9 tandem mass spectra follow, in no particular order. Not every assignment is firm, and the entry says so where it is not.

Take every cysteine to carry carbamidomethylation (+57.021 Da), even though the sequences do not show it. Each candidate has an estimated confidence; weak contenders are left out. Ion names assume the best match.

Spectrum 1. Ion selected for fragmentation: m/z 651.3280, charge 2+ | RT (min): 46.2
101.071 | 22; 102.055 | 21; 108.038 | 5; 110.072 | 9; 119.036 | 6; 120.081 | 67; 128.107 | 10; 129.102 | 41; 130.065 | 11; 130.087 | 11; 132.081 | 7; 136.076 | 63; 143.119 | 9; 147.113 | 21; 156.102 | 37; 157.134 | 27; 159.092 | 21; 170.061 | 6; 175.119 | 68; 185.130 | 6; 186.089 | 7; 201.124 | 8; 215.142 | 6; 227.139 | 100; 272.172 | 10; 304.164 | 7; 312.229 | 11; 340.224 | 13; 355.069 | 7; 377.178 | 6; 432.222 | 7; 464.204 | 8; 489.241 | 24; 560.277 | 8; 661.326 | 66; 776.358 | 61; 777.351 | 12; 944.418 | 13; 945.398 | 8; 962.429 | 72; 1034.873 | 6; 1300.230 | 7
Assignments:
y1 +R: 175.12
y2 +E: 304.16
y3 +Q: 432.22
y4 +G: 489.24
y5 +A: 560.28
y6 +T: 661.33
y7 +D: 776.36
y8 +W: 962.43
b1 +[Acetyl]-L: 156.10
b2 +A: 227.14
b3 +I: 340.22
y8-H2O: 944.42
y8-NH3: 945.40
a1: 128.11
a3: 312.23
int AI-CO: 157.13
int AI: 185.13
int GQ: 186.09
Q immonium: 101.07
E immonium: 102.06
W immonium: 159.09
Top candidate: [Acetyl]-LAIWDTAGQER, 99%
Elemental formula: C57H88N16O19; Share of listed intensity explained: 65%; Cleavages seen: 10 of 10

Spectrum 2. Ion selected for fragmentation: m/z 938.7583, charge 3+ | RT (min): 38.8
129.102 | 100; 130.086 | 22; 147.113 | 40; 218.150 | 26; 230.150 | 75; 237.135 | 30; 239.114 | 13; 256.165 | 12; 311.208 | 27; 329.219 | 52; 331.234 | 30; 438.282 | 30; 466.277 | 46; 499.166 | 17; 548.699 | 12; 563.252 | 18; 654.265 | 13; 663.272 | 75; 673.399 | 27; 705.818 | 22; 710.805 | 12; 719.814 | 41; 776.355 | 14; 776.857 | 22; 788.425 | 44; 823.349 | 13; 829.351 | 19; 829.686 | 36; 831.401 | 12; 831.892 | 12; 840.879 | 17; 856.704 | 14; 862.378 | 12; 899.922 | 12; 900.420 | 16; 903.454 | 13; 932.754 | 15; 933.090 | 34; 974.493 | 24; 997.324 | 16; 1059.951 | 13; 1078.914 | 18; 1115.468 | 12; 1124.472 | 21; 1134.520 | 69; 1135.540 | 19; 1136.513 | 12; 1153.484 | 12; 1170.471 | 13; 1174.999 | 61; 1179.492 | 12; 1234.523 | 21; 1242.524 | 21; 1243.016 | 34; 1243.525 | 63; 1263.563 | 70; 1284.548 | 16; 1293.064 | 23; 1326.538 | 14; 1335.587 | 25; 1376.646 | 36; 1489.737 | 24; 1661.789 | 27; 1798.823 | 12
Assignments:
y1 +K: 147.11
y2 +A: 218.15
y3 +L: 331.23
y6 +RAD: 673.40
y7 +D: 788.43
y8 +D: 903.45
y9 +A: 974.49
y10 +C: 1134.52
y11 +E: 1263.56
y12 +L: 1376.65
y13 +L: 1489.74
y15 +GD: 1661.79
y15 2+: 831.40
y16 +H: 1798.82
y16 2+: 899.92
y18 2+ +CC: 1059.95
y19 2+ +E: 1124.47
y20 2+ +T: 1175.00
y21 2+ +H: 1243.53
y21 3+: 829.35
y22 2+ +V: 1293.06
y22 3+: 862.38
b2 +TK: 230.15
b3 +V: 329.22
b4 +H: 466.28
b9: 1153.48
b11 2+ +GD: 663.27
b12 2+ +L: 719.81
b13 2+ +L: 776.36
b14 2+ +E: 840.88
b21 2+: 1242.52
y1-H2O: 129.10
y1-NH3: 130.09
y19-H2O 2+: 1115.47
y21-H2O 2+: 1234.52
y22-NH3 2+: 1284.55
b3-H2O: 311.21
b11-H2O 2+: 654.27
b12-H2O 2+: 710.81
a4: 438.28
p-H2O 3+: 932.75
p-NH3 3+: 933.09
int VH: 237.14
int HT: 239.11
b13 2+ isotope: 776.86
y21 3+ isotope: 829.69
y16 2+ isotope: 900.42
b21 2+ isotope: 1243.02
Top candidate: TKVHTECCHGDLLECADDRADLAK, 99%
Elemental formula: C113H184N36O42S3; Share of listed intensity explained: 86%; Cleavages seen: 18 of 23

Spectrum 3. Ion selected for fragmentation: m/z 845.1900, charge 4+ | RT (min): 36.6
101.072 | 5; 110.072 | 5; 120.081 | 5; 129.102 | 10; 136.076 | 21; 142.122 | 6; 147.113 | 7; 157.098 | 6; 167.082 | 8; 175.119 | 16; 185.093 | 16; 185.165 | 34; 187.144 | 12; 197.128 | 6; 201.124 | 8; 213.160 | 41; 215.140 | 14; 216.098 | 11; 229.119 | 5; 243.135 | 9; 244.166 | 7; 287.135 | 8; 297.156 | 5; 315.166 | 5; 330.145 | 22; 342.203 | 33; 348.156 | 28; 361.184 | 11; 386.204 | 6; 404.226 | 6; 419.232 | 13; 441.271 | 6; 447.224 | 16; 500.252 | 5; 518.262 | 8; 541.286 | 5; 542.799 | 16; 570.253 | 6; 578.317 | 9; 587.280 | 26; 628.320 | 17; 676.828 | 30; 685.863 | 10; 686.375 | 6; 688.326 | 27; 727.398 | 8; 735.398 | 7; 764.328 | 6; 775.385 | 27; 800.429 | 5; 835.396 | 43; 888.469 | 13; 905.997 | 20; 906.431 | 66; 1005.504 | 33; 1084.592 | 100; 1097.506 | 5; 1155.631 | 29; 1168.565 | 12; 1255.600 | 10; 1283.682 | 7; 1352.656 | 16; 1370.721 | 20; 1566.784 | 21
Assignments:
y1 +R: 175.12
y4 +SAA: 404.23
y5 +H: 541.29
y6 +S: 628.32
y7 +F: 775.39
y8 +I: 888.47
y10 +PV: 1084.59
y10 2+: 542.80
y11 +A: 1155.63
y11 2+: 578.32
y12 +Q: 1283.68
y13 +S: 1370.72
y13 2+: 685.86
y14 2+ +V: 735.40
int SQA: 287.14
int QAP: 297.16
int VSQ: 315.17
int LEV: 342.20
int VSQA: 386.20
Q immonium: 101.07
H immonium: 110.07
F immonium: 120.08
Top candidate: [Acetyl]-M[Oxidation]VDLSHVSDAVARRALEVSQAPVIFSHSAAR, 90%
Elemental formula: C145H237N45O46S; Share of listed intensity explained: 35%; Cleavages seen: 11 of 30

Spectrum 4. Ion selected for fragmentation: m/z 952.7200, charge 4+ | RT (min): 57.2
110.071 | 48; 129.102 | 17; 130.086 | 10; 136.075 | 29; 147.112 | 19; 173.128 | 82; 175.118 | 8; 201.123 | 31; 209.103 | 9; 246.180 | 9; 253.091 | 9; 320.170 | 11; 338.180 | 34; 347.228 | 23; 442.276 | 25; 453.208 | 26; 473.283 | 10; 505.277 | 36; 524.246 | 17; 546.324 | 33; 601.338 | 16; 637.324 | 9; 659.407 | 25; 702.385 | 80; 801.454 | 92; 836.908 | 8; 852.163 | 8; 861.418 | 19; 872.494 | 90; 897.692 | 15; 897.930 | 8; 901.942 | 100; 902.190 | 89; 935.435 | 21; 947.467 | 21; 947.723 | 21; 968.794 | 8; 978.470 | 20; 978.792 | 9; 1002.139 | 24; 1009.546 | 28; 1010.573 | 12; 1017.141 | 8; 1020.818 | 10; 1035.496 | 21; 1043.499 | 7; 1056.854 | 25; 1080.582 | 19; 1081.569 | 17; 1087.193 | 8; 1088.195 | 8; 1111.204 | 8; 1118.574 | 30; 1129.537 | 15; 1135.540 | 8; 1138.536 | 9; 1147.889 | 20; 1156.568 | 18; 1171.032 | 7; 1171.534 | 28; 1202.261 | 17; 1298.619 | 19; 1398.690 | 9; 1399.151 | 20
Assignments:
y1 +R: 175.12
y4 +LAN: 473.28
y5 +Q: 601.34
y6 +T: 702.39
y7 +V: 801.45
y8 +A: 872.49
y9 +H: 1009.55
y9 2+: 505.28
y10 +A: 1080.58
H immonium: 110.07
Y immonium: 136.08
Top candidate: ALCVLAQTVKDSRTVYGGGCSEMLMAHAVTQLANR, 60%

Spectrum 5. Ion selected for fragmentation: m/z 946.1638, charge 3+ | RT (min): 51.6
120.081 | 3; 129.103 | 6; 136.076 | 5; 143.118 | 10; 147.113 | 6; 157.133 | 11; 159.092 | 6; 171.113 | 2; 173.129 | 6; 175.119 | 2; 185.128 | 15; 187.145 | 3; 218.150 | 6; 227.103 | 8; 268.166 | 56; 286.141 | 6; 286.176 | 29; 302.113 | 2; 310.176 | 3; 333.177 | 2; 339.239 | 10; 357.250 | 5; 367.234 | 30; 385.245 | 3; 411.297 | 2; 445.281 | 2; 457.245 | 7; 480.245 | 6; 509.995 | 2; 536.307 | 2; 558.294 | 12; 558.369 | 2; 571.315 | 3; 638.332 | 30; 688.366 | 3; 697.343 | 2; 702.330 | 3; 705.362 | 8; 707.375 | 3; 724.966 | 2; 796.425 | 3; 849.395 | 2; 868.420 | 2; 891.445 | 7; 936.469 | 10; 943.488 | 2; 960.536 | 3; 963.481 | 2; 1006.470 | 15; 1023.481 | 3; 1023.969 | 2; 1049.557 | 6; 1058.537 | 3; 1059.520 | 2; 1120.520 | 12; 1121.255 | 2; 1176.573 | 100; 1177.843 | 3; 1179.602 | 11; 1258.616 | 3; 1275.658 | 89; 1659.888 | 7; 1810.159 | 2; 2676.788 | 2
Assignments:
y1 +K: 147.11
y2 +A: 218.15
y3 +D: 333.18
y4 +F: 480.25
y6 +QV: 707.38
y9 +LTQ: 1049.56
y11 +PE: 1275.66
y11 2+: 638.33
y15: 1659.89
y1-H2O: 129.10
a2: 187.15
int ALT-H2O: 268.17
int ALT: 286.18
int ALTV: 385.25
F immonium: 120.08
Y immonium: 136.08
Top candidate: LTSRGSQQYRALTVPELTQQVFDAK, 90%
Elemental formula: C124H202N36O40; Share of listed intensity explained: 42%; Cleavages seen: 8 of 24

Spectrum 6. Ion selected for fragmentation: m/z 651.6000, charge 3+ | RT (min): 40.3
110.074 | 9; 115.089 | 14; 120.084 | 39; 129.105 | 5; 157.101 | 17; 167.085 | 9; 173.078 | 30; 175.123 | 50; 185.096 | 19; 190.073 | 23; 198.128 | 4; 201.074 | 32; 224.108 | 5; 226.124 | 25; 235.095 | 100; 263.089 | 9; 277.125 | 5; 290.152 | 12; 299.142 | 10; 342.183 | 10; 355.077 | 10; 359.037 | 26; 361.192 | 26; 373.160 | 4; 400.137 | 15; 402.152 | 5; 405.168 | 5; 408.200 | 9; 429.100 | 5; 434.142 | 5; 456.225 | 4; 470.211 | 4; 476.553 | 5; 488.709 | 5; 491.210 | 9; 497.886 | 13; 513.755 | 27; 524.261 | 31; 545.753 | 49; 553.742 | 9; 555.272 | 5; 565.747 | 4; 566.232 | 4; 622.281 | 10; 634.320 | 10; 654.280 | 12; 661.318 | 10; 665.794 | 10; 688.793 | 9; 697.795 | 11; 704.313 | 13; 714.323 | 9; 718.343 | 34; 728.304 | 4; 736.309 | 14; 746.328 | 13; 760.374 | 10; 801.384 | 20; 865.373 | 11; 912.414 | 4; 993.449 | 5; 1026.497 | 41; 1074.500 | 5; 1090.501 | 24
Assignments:
y5: 661.32
y7 +M[Oxidation]G: 865.37
y8-NH3 2+: 488.71
H immonium: 110.07
F immonium: 120.08
Top candidate: FPCPSGGCPQM[Oxidation]GHYADR, 60%

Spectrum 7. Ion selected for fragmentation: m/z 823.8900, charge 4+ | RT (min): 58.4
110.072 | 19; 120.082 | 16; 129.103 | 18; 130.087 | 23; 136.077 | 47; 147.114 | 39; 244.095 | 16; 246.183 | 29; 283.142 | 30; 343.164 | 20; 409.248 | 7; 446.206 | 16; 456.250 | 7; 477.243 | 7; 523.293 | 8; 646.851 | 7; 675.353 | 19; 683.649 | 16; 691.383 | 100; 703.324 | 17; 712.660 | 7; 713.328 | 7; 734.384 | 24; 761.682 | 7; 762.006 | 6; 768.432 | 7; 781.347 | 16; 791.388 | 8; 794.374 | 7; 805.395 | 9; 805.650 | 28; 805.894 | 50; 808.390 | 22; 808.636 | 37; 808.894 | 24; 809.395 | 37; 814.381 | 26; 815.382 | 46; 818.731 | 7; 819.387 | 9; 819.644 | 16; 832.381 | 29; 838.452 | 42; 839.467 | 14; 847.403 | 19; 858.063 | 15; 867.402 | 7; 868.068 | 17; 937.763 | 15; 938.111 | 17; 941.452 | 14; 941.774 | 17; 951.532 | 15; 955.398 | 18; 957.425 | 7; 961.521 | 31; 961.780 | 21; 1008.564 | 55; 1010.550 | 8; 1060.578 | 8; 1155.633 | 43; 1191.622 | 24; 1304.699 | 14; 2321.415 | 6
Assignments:
y1 +K: 147.11
y2 +V: 246.18
y3 +Y: 409.25
y4 +N: 523.29
y6 +PA: 691.38
y7 +F: 838.45
y8 +L: 951.53
y9 +G: 1008.56
y10 +F: 1155.63
y11 2+ +H: 646.85
y12 2+ +G: 675.35
b19 3+: 781.35
b21 3+ +LF: 868.07
y1-H2O: 129.10
y1-NH3: 130.09
y14-NH3 2+: 815.38
p-H2O 4+: 819.39
p-NH3 4+: 819.64
int PAN: 283.14
int PANY: 446.21
H immonium: 110.07
F immonium: 120.08
Y immonium: 136.08
Top candidate: DIEM[Oxidation]VDEGWWRGRCHGHFGLFPANYVK, 90%
Elemental formula: C149H210N42O40S2; Share of listed intensity explained: 48%; Cleavages seen: 11 of 26

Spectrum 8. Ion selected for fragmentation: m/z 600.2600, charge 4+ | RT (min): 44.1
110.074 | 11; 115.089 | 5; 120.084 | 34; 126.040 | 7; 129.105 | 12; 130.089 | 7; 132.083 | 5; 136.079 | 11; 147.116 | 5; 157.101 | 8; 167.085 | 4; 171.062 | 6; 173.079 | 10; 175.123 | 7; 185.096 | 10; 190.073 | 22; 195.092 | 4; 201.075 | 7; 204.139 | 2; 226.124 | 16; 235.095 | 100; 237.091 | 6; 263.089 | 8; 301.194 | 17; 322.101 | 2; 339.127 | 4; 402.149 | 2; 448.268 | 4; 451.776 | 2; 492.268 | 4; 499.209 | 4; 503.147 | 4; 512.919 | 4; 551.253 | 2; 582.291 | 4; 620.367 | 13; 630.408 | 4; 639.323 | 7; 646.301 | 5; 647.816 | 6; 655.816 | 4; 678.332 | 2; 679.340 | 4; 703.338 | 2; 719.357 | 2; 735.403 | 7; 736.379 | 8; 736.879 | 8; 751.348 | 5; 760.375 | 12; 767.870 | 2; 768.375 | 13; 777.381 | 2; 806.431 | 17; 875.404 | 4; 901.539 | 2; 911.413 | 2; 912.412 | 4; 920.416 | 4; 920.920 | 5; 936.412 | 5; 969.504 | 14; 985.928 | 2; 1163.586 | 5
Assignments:
y7: 806.43
y10 2+ +GHY: 582.29
H immonium: 110.07
F immonium: 120.08
Top candidate: FPCPSGGCPQM[Oxidation]GHYADRYPGK, 60%

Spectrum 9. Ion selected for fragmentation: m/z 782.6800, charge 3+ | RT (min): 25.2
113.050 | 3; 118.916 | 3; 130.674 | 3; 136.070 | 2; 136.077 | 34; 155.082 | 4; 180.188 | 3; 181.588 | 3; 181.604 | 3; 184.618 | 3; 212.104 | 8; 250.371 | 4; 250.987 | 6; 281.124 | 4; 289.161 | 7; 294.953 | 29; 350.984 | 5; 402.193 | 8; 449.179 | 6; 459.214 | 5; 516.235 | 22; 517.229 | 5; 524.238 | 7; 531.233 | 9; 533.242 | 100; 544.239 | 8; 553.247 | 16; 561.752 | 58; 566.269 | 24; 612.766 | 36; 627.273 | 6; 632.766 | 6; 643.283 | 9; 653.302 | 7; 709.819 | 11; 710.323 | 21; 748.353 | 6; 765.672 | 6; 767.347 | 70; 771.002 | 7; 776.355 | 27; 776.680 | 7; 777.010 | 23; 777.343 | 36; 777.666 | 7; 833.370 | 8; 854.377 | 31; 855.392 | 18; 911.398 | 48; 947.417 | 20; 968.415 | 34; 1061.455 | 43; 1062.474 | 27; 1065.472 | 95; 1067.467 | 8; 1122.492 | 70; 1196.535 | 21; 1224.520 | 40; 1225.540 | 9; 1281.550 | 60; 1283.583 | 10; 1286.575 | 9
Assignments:
y3 +GGR: 289.16
y6 +GGY: 566.27
y7 +S: 653.30
y8 +G: 710.32
y9 +G: 767.35
y10 +S: 854.38
y11 +G: 911.40
y12 +G: 968.42
y13 +P: 1065.47
y13 2+: 533.24
y14 +G: 1122.49
y14 2+: 561.75
y15 2+ +Y: 643.28
b3 +RNM: 402.19
b4 +G: 459.21
b5 +G: 516.24
b7 +PY: 776.36
b8 +G: 833.37
b10 +GG: 947.42
b11 +N: 1061.46
b11 2+: 531.23
b12 +Y: 1224.52
b12 2+: 612.77
b13 +G: 1281.55
y13-H2O 2+: 524.24
b13-NH3 2+: 632.77
a7: 748.35
a12: 1196.54
p-H2O 3+: 776.68
int GP: 155.08
int GGP: 212.10
Y immonium: 136.08
Top candidate: RNMGGPYGGGNYGPGGSGGSGGYGGR, 99%
Elemental formula: C96H140N34O34S; Share of listed intensity explained: 77%; Cleavages seen: 17 of 25

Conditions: In terms of species, the sample is from Homo sapiens. Fragmentation was carried out by HCD.